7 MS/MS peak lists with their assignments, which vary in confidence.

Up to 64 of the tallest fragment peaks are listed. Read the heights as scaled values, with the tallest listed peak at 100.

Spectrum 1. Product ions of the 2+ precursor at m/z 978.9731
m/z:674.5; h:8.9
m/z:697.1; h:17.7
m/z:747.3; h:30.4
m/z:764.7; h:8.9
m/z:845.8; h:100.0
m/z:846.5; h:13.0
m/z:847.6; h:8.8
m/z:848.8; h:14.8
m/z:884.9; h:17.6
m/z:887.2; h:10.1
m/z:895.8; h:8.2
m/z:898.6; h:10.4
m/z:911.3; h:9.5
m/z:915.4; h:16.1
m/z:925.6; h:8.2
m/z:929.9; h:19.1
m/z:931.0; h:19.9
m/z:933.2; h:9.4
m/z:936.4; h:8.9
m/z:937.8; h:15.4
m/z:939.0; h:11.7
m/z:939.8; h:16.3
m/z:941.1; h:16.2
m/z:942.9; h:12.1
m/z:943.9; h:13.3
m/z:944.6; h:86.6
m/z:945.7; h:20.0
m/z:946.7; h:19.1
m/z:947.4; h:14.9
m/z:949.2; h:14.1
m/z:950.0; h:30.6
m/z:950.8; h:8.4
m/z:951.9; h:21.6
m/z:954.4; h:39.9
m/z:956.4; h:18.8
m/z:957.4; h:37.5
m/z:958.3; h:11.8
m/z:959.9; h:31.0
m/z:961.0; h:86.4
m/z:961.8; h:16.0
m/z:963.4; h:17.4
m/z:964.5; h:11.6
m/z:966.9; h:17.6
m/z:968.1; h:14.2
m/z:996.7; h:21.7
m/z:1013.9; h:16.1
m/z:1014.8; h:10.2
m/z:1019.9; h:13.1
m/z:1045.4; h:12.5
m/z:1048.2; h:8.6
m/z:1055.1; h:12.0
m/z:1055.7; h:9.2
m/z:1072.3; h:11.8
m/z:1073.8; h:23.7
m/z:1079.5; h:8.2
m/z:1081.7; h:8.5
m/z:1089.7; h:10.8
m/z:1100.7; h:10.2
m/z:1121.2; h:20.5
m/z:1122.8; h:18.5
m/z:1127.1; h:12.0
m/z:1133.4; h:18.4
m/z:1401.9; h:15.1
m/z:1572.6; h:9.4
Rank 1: PSEEITNLEPSSPEATQK - about even, 45%
Fragment matches: {"y9": 944.6, "y10": 1073.8, "y9 M+1": 945.7, "y13": 1401.9, "y16^2": 887.2}

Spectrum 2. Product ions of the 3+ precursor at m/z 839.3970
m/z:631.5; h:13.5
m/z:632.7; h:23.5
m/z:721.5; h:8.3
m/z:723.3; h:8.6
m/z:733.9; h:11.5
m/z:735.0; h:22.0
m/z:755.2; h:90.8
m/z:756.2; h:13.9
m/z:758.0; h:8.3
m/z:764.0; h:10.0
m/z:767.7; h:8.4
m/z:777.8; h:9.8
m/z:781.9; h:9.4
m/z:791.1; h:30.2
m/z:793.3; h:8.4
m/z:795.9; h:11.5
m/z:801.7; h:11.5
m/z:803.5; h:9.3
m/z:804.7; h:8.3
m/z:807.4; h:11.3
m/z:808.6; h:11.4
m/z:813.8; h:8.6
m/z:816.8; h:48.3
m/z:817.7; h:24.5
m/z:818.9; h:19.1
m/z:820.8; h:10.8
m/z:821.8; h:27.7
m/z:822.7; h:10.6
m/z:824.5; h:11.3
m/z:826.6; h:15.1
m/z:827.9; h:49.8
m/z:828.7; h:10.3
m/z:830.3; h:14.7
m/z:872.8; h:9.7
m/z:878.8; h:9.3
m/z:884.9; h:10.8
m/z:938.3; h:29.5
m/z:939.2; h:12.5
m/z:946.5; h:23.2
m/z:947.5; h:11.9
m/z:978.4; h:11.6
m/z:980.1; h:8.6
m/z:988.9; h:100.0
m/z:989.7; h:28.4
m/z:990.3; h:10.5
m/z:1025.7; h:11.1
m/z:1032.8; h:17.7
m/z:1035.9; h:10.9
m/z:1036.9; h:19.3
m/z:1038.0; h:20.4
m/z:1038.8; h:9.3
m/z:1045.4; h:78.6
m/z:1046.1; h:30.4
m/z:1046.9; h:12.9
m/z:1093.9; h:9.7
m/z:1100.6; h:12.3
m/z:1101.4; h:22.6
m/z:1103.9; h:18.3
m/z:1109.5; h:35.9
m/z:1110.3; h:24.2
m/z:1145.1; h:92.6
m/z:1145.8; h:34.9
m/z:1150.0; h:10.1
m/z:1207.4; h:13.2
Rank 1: LNAQLTN(deam)EPHFSQGMFQFDYK - about even, 50% / LNAQLTNEPHFSQ(deam)GMFQFDYK - less likely, 25% / LNAQLTNEPHFSQGMFQ(deam)FDYK - less likely, 10%
Fragment matches for the first candidate: {"y16^2": 988.9, "y19^2": 1145.1, "y17^2": 1045.4, "y13^2": 816.8, "y18^2": 1109.5, "y15^2": 938.3, "b19^2": 1103.9, "y7": 978.4}

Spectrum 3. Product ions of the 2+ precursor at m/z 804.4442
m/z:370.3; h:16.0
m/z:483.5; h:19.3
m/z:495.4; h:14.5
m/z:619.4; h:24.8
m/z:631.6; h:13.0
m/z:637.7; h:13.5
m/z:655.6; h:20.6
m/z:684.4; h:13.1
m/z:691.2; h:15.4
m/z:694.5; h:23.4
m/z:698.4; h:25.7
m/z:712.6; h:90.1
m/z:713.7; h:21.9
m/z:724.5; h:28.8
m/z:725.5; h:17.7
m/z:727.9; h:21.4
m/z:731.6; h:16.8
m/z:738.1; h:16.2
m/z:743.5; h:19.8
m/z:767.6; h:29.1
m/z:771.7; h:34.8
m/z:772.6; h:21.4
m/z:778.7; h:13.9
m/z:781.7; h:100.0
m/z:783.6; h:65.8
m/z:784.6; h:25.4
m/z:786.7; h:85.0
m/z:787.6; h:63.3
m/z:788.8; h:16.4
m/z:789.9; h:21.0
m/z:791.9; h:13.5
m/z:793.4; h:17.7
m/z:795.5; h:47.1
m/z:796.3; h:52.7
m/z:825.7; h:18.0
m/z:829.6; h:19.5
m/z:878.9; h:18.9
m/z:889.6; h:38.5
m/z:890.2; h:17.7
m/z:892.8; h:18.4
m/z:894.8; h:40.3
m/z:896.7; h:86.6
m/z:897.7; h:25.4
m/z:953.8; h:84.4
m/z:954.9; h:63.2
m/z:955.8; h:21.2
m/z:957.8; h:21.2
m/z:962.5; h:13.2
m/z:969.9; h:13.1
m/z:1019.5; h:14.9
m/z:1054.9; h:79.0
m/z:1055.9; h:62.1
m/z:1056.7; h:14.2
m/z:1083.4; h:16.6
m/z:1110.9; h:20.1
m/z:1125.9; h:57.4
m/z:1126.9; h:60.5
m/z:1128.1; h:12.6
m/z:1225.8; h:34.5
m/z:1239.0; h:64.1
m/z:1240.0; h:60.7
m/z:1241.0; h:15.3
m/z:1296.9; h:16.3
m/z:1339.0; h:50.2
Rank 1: AAGAVIATGIAW(diox)TVFK - less likely, 35%
Fragment matches: {"y5 or b9": 712.6, "y7 or b11": 896.7, "y8": 953.8, "y9": 1054.9, "y6": 783.6, "y11": 1239.0, "y8 M+1": 954.9, "y9 M+1": 1055.9, "y11 M+1": 1240.0, "y10": 1125.9, "precursor-H2O^2": 795.5, "y6 M+1": 784.6, "y5-H2O or b9-H2O": 694.5, "b8": 655.6, "b6": 483.5, "b10": 825.7, "b14-H2O": 1296.9, "b5": 370.3}

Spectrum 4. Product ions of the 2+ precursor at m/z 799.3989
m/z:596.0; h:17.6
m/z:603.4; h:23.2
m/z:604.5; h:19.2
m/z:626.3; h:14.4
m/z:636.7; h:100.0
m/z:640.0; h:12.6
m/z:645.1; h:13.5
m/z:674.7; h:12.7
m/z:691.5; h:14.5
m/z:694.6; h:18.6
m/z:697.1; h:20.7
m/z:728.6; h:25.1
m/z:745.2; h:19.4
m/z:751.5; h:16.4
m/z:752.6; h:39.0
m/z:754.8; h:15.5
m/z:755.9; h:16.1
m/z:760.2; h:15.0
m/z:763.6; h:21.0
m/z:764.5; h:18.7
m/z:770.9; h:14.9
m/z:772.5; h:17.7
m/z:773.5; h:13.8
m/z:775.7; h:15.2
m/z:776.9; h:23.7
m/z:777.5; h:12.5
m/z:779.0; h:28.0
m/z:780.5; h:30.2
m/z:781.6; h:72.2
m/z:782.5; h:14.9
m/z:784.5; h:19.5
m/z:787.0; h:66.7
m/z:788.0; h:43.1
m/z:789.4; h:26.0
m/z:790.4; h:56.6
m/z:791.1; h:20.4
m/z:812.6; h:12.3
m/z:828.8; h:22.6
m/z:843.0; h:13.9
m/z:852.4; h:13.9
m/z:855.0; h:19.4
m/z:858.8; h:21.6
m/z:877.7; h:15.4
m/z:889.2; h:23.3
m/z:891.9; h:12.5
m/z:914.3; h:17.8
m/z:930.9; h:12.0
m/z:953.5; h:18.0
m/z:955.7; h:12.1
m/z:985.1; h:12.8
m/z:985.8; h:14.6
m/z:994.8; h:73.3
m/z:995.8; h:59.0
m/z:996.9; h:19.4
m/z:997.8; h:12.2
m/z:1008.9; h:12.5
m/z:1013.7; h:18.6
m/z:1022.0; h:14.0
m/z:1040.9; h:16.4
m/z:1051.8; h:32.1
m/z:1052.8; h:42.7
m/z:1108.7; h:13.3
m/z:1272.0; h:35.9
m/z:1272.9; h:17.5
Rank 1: not identified

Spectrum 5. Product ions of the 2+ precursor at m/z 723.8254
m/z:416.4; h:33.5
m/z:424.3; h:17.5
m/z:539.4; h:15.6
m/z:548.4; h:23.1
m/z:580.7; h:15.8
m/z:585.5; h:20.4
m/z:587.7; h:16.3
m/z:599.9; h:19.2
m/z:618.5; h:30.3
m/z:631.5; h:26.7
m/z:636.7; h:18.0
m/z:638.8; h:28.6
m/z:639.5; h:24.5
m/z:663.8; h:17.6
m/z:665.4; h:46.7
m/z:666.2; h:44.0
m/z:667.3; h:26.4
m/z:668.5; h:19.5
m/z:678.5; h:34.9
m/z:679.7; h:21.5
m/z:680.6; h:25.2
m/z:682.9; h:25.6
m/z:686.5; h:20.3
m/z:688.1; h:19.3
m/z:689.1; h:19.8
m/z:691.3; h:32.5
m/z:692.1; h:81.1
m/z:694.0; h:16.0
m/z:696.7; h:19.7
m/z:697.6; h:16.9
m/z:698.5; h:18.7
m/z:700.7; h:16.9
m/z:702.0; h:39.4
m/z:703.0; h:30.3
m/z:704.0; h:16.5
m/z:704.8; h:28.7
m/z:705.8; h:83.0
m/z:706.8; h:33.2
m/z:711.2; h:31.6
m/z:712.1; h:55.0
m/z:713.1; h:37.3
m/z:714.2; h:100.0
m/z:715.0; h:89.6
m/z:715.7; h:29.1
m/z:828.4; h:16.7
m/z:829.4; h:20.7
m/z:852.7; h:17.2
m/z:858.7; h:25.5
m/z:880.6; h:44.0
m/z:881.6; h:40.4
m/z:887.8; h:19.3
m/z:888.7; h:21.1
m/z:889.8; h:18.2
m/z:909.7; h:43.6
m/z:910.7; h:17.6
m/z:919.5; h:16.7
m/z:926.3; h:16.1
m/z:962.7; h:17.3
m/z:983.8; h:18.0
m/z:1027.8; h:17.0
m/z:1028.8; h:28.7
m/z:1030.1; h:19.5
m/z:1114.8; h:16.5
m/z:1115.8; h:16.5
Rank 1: SPM(ox)SFFDTTPSGR at M+1 - almost certain, 99%
PTMs: oxidation on M3
Formula: C62H92N16O22S
Residues whose order the peaks leave open: S1-P2, F6-D7, P10-R13
Fragment matches: {"precursor-H2O^2": 714.2, "y8": 880.6, "y4": 416.4, "y6": 618.5, "y11^2": 631.5, "b5-H2O": 548.4, "y9": 1027.8, "b7": 828.4, "y10": 1114.8}

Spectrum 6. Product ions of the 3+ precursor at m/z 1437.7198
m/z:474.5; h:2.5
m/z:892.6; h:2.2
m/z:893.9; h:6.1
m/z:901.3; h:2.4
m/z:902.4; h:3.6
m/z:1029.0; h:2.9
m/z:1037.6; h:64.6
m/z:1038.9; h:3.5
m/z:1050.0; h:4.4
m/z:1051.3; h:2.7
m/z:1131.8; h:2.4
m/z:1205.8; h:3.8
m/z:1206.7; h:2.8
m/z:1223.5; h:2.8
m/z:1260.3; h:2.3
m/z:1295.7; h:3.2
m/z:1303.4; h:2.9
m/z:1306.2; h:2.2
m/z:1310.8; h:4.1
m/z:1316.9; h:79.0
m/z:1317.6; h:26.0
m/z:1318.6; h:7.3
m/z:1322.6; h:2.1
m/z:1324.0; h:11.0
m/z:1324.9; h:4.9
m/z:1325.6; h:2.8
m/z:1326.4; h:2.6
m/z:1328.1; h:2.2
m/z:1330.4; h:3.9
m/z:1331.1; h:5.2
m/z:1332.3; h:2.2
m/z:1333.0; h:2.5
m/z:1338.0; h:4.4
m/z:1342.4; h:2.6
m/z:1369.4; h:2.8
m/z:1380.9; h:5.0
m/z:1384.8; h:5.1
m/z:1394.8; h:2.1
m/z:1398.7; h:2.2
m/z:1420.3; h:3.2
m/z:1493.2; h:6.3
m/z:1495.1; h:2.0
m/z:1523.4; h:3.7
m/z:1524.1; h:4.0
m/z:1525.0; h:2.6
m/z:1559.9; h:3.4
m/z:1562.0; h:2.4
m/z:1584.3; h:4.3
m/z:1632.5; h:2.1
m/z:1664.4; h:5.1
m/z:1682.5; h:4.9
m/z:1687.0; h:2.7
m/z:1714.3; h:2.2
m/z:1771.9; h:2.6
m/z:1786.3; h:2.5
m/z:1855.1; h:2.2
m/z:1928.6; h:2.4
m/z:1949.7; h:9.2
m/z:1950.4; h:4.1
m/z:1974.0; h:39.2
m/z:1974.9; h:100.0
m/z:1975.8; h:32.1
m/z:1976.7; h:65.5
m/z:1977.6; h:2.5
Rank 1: QVADPLFDEEEDYEPFEAIPPLN(deam)QPQTIIRPEDLTLK - less likely, 25% / QVADPLFDEEEDYEPFEAIPPLNQPQ(deam)TIIRPEDLTLK - less likely, 15% / QVADPLFDEEEDYEPFEAIPPLNQ(deam)PQTIIRPEDLTLK - less likely, 10% / QVADPLFDEEEDYEPFEAIPPLNQPQTIIRPEDLTLK at M+1 - less likely, 5%
Fragment matches for the first candidate: {"y18^2": 1037.6, "y33^2": 1949.7, "y24^2": 1380.9, "y27^2": 1584.3, "y4": 474.5, "b24^2": 1394.8}

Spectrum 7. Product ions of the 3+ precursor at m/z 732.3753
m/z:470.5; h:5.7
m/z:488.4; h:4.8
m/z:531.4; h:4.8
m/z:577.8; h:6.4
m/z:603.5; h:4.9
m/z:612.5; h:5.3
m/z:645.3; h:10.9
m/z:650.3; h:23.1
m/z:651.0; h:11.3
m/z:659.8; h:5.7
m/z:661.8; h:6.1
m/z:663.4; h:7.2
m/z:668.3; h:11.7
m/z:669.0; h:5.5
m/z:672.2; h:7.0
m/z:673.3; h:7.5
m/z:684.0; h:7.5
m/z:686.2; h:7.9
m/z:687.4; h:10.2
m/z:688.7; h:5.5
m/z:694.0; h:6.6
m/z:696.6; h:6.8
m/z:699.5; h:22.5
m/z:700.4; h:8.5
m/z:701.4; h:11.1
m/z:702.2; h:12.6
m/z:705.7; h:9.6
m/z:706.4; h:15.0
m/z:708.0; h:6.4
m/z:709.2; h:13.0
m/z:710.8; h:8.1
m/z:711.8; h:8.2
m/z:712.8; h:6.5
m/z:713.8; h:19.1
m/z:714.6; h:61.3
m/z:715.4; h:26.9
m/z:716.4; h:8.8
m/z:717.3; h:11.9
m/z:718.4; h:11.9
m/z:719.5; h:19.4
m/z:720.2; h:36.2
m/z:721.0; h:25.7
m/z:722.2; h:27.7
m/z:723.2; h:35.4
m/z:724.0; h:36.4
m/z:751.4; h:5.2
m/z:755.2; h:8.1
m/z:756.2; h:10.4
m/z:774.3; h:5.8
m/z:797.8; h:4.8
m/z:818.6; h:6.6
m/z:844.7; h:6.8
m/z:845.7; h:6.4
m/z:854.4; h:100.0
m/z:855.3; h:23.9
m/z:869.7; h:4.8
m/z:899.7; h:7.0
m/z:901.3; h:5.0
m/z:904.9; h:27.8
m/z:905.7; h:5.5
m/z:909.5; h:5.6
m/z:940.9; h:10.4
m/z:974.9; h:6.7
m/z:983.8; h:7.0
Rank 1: LDSATPTPGTSEAPTPTRPAAR at M+1 - less likely, 35%
Fragment matches: {"y17^2": 854.4, "y18^2": 904.9, "b15^2": 713.8, "y14^2": 706.4, "b7-H2O": 668.3, "y15^2": 755.2, "b7": 686.2}

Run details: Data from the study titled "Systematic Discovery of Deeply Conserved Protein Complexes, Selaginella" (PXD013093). The sample was obtained from Selaginella moellendorffii. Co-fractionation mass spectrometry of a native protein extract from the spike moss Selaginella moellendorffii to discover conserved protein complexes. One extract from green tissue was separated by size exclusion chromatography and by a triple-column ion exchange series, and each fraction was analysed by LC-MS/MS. For digestion, trypsin was used. Note that the instrument was Orbitrap Fusion Lumos. MS2 resolution: low (0.5 m/z tolerance).